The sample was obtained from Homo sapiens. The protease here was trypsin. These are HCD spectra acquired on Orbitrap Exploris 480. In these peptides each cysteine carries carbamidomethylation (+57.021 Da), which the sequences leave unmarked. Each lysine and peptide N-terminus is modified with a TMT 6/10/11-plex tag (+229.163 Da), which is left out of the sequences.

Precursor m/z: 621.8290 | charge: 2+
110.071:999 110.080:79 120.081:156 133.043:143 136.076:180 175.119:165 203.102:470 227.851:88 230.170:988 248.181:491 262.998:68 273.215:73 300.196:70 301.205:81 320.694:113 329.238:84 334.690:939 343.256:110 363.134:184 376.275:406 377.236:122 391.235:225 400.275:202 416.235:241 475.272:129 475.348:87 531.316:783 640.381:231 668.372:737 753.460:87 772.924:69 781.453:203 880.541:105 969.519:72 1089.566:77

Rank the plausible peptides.
VAMHLVCPS (confidence 0.99)

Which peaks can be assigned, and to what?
{"immonium H": 110.071, "intact tag": 230.170, "b4++": 334.690, "b3": 531.316, "b4": 668.372, "y2": 203.102, "a4": 640.381, "b5++": 391.235, "b5": 781.453, "b2": 400.275, "y3": 363.134, "immonium C(cam)": 133.043, "a5": 753.460, "b1": 329.238}